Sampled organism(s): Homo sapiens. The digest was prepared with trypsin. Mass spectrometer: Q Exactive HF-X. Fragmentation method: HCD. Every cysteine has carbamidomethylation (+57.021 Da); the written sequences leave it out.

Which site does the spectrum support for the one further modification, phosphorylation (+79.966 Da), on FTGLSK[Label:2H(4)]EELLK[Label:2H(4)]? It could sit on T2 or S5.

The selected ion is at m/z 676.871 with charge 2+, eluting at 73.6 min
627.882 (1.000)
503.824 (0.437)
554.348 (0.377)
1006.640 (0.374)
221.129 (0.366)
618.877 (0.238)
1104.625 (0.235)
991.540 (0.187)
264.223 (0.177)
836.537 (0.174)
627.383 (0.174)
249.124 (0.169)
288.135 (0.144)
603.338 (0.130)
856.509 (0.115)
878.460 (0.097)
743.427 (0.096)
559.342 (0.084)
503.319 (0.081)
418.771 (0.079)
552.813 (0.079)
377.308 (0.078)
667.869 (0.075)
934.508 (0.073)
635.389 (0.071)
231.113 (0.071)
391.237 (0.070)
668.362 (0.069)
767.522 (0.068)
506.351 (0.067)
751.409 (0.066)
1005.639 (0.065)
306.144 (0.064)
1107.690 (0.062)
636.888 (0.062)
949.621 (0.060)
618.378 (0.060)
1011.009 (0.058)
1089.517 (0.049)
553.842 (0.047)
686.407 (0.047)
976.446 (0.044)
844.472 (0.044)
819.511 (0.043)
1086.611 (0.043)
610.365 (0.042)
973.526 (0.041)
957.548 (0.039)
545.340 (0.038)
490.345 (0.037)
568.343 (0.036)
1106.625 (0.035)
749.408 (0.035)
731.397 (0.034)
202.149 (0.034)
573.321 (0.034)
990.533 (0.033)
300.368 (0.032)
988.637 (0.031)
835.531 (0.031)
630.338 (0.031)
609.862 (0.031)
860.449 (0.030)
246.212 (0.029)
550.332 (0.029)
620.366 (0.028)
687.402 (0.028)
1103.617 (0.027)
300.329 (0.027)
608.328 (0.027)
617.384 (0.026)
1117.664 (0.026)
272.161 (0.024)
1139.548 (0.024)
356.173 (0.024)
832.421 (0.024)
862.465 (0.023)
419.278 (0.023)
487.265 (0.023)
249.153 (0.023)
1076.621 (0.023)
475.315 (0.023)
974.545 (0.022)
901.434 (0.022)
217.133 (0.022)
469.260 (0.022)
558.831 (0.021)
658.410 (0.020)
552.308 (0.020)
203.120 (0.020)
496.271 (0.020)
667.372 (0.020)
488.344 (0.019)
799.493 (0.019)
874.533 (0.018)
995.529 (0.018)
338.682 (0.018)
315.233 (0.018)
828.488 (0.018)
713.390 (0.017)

There is a fit between b2 at 249.124, b3 at 306.144 and y7 at 934.508 and S5, and none between b2 at 249.124, b3 at 306.144 and y7 at 934.508 and T2. The modification is on S5: FTGLS[Phospho]K[Label:2H(4)]EELLK[Label:2H(4)].

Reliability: very high
Fragment assignments:
221.129: a2
231.113: b2-18
246.212: y2-18
249.124: b2
264.223: y2
272.161: TGL internal
288.135: b3-18
306.144: b3
377.308: y3
418.771: y7-98^2
475.315: y8-98^2
488.344: y4-18
496.271: b9-98^2
503.824: y9-98^2
506.351: y4
552.813: y9^2
554.348: y10-98^2
603.338: y10^2
617.384: y5-18
620.366: b6-98
627.882: precursor-98^2
635.389: y5
667.869: precursor-18^2
668.362: precursor-17^2
749.408: b7-98
767.522: y6
836.537: y7-98
878.460: b8-98
934.508: y7
949.621: y8-98
976.446: b8
991.540: b9-98
1006.640: y9-98
1086.611: y9-18
1089.517: b9
1104.625: y9
1107.690: y10-98